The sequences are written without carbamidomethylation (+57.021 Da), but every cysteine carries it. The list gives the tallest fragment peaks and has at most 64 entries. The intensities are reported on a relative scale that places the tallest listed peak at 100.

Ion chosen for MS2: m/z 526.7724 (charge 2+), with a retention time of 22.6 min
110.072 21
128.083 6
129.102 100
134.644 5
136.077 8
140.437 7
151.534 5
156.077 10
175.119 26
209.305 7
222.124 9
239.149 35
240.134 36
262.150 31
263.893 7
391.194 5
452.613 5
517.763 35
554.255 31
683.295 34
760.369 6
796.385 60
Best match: QKIEYESR
Conf.: 99%
Not ruled out: none found
Modified residues: none
Theoretical neutral mass: 1051.5298 Da
Bonds covered: 6 of 7
Protein: Rho GTPase-activating protein 24 (ARHGAP24, Q8N264)
Position in protein: 658-665
Taxon: Homo sapiens
Precursor neutral mass: 1051.530 Da
Annotation:
- Y immonium, 136.077
- y1, 175.119
- b2-18, 239.149
- b2-17, 240.134
- y2, 262.150
- y3, 391.194
- prec-18^2+, 517.763
- y4, 554.255
- y5, 683.295
- y6, 796.385

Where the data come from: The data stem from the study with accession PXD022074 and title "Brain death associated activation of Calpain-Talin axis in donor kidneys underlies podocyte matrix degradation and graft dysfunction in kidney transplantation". Sample species: Homo sapiens. Recorded for this sample: run type: fraction series; material: kidney cortex biopsy, pooled; fraction: gel slice 10. The peptides come from proteins digested with trypsin. Spectra were acquired on Q Exactive HF.